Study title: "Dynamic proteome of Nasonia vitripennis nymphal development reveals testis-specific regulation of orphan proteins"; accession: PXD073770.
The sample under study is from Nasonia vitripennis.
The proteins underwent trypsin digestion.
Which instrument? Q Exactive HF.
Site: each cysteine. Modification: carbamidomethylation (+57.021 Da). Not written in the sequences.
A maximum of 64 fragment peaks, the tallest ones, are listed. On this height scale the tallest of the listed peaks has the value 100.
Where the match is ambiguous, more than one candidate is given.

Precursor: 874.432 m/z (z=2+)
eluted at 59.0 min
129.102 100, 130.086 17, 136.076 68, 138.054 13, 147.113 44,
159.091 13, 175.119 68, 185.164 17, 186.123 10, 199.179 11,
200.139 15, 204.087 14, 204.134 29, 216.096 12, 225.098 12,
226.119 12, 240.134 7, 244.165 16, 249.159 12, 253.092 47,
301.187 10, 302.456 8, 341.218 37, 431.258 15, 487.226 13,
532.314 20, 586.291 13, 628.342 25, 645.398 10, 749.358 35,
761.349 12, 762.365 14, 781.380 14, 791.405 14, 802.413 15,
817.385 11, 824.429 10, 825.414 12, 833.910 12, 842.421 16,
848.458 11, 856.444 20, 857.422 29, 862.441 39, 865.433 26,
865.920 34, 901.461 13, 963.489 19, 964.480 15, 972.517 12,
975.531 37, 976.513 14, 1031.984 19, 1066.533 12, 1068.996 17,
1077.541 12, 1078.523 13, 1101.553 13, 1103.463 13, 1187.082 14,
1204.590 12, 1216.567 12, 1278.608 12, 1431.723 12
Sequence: DHTNNM[Oxidation]NFLLTNIGK
Confidence in the match: high, 90%
PTMs: oxidation on M6 | Calculated monoisotopic mass: 1746.8359 Da | Matched intensity: 31% | Bonds covered: 6 of 14 | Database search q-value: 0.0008 | Protein match: Fatty acid synthase (100121447, A0A7M7GC03) | Taxon: Nasonia vitripennis | Residues the ladder does not order: D1-H2, T3-L9, N12-I13
Peak annotations: 147.11 y1 +K | 204.13 y2 +G | 431.26 y4 +NI | 532.31 y5 +T | 645.40 y6 +L | 253.09 b2 +DH | 1103.46 b9 | 129.10 y1-18 | 130.09 y1-17 | 186.12 y2-18 | 225.10 a2 | 842.42 precursor-64^2+ | 865.43 precursor-18^2+ | 865.92 precursor-17^2+